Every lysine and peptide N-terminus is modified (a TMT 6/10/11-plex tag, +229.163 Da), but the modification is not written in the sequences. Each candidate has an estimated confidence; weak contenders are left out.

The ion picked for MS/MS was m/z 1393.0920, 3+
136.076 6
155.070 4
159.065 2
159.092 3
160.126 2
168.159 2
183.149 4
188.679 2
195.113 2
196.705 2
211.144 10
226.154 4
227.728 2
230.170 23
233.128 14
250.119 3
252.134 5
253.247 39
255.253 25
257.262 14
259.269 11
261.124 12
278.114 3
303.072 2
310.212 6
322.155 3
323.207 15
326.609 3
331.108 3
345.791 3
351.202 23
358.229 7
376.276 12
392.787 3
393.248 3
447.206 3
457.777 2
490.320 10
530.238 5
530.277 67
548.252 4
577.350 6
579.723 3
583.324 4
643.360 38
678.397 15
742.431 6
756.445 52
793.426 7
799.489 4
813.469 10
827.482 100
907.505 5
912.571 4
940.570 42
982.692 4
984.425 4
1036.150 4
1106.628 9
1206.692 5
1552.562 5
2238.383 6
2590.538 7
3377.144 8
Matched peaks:
376.28	y1 +K
490.32	y2 +N
577.35	y3 +S
678.40	y4 +T
793.43	y5 +D
1106.63	y8 +SLL
358.23	b1 +Q
530.28	b3 +GD
643.36	b4 +L
756.45	b5 +I
827.48	b6 +A
940.57	b7 +I
799.49	a6
912.57	a7
183.15	internal-IP-CO
195.11	internal-PP
211.14	internal-IP
233.13	internal-PY-CO
250.12	internal-YN-CO
252.13	internal-PPG
261.12	internal-PY
278.11	internal-YN
310.21	internal-PLV
351.20	internal-PPGV
447.21	internal-PYW
548.25	internal-PYWT
136.08	imm Y
159.09	imm W
230.17	tag ion
Interpretation: QGDLIAIPPGVPYWTYNYGNTPLVIVSLLDTSNK [90%]
Modified residues: only the fixed ones
Calculated monoisotopic mass: 4176.2553 Da
Precursor error: -0.3 ppm
Intensity explained: 69%
Bonds covered: 12 of 33
Source protein: Cupin type-1 domain-containing protein (KIW84_032049, A0A9D4XTC5)
Position in protein: 143-176
Precursor neutral mass: 4176.254 Da
Stretches of unproven order: G2-D3, P8-V26, S27-L29

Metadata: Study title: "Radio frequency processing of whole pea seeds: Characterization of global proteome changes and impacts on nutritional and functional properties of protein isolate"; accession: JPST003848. Derived from Lathyrus oleraceus subsp. oleraceus. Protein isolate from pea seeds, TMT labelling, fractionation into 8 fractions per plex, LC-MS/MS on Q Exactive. Conditions of this sample: material: seed protein isolate. Proteolysis: trypsin. Instrument of acquisition: Q Exactive.